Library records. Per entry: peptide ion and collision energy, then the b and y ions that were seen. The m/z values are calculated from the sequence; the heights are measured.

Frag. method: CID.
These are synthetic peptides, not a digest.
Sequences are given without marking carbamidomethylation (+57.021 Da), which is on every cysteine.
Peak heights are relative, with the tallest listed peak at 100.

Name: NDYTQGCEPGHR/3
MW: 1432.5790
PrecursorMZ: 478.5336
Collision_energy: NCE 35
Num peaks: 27
156.593 1 y2++
175.119 1 y1
185.103 2 y3++
230.077 19 b2
233.630 6 y4++
298.151 1 y5++
312.178 1 y2
369.199 2 y3
378.166 3 y6++
393.140 17 b3
406.677 36 y7++
466.252 13 y4
470.706 11 y8++
494.188 4 b4
521.230 47 y9++
595.295 4 y5
602.762 100 y10++
622.247 2 b5
630.241 2 b11++
660.275 24 y11++
679.268 1 b6
755.325 1 y6
812.347 2 y7
839.299 1 b7
940.405 1 y8
968.341 1 b8
1122.416 1 b10

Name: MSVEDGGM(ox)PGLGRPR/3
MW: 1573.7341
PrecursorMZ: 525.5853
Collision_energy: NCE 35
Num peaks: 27
175.119 1 y1
219.080 7 b2
243.151 1 y4++
272.172 1 y2
299.693 1 y5++
318.148 3 b3
328.204 1 y6++
376.730 6 y7++
428.273 1 y3
447.191 8 b4
450.248 1 y8++
478.758 8 y9++
485.294 2 y4
507.269 31 y10++
562.218 5 b5
564.783 63 y11++
619.239 1 b6
629.304 100 y12++
652.292 1 b13++
676.261 1 b7
678.838 98 y13++
722.354 85 y14++
752.453 1 y7
823.296 1 b8
956.509 1 y9
977.370 1 b10
1090.454 1 b11

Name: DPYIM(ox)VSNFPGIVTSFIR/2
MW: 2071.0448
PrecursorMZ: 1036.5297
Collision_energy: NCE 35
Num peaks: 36
288.203 1 y2
376.150 7 b3
435.271 3 y3
489.234 6 b4
495.293 1 y9++
522.303 6 y4
623.351 23 y5
636.270 10 b5
669.364 1 y12++
722.420 29 y6
735.338 22 b6
792.416 2 y14++
822.370 8 b7
835.504 3 y7
848.958 6 y15++
892.525 5 y8
930.490 2 y16++
936.413 8 b8
979.016 6 y17++
989.578 100 y9
1083.482 48 b9
1136.646 25 y10
1180.534 1 b10
1237.556 1 b11
1250.689 16 y11
1337.721 39 y12
1350.640 10 b12
1436.790 15 y13
1449.708 10 b13
1550.756 2 b14
1583.825 19 y14
1637.788 1 b15
1696.909 2 y15
1784.856 1 b16
1859.972 1 y16
1897.940 2 b17

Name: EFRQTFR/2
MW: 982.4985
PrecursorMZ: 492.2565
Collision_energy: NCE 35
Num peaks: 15
175.119 5 y1
276.150 1 y4++
277.118 1 b2
281.143 1 b4++
322.187 4 y2
354.201 2 y5++
423.235 5 y3
427.735 100 y6++
433.219 2 b3
551.294 7 y4
561.278 1 b4
662.326 2 b5
707.395 1 y5
809.394 6 b6
854.463 1 y6

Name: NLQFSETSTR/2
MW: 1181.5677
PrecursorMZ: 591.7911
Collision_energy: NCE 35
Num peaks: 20
175.119 1 y1
228.134 16 b2
276.167 6 y2
297.148 1 y5++
340.664 1 y6++
356.193 35 b3
363.199 13 y3
414.198 1 y7++
464.246 18 y4
478.228 24 y8++
503.261 24 b4
534.770 14 y9++
680.321 49 y6
719.336 5 b6
820.384 6 b7
827.389 100 y7
907.416 2 b8
955.448 72 y8
1008.463 1 b9
1068.532 1 y9

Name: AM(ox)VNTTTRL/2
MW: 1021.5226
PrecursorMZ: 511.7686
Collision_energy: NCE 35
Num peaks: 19
219.080 44 b2
288.203 9 y2
296.177 5 y5++
318.148 27 b3
353.198 1 y6++
389.251 16 y3
402.732 2 y7++
432.191 16 b4
446.221 80 b8++
476.250 13 y8++
490.298 24 y4
533.239 7 b5
591.346 25 y5
634.286 3 b6
705.389 65 y6
735.334 2 b7
804.457 100 y7
891.435 1 b8
951.493 1 y8

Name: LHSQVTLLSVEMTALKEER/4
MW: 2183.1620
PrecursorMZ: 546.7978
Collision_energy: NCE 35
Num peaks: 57
175.119 2 y1
217.106 1 y3++
225.466 1 y5+++
249.145 2 y6+++
251.150 3 b2
281.153 1 y4++
283.158 4 b5++
304.162 3 y2
333.682 17 b6++
337.695 1 y5++
338.182 1 b3
369.522 1 y9+++
373.214 5 y6++
390.224 34 b7++
402.545 7 y10+++
423.738 6 y7++
431.555 11 y11+++
433.204 6 y3
446.766 41 b8++
466.241 4 b4
469.250 34 y12+++
489.258 12 y8++
490.282 19 b9++
506.945 16 y13+++
539.816 2 b10++
540.627 3 y14+++
553.779 19 y9++
561.299 3 y4
565.309 8 b5
573.650 1 y15+++
584.662 1 b16+++
603.313 50 y10++
604.338 11 b11++
616.336 2 y16+++
627.677 1 b17+++
645.347 1 y17+++
646.829 100 y11++
666.357 10 b6
669.858 1 b12++
670.691 2 b18+++
674.383 2 y5
703.371 85 y12++
720.382 4 b13++
745.420 1 y6
755.900 2 b14++
759.913 34 y13++
779.441 23 b7
810.437 10 y14++
812.442 1 b15++
846.468 1 y7
876.490 1 b16++
892.525 3 b8
941.011 1 b17++
979.557 2 b9
1005.532 1 b18++
1078.625 1 b10
1205.620 1 y10

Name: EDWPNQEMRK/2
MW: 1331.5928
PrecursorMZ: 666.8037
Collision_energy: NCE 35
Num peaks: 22
245.077 1 b2
303.214 1 y2
346.181 1 y5++
403.203 2 y6++
431.156 2 b3
434.254 4 y3
451.729 15 y7++
528.209 1 b4
544.769 100 y8++
563.297 3 y4
593.751 1 b9++
602.282 7 y9++
642.252 1 b5
691.356 2 y5
770.310 1 b6
805.398 4 y6
899.353 1 b7
902.451 26 y7
1030.393 1 b8
1088.531 1 y8
1186.495 2 b9
1203.557 1 y9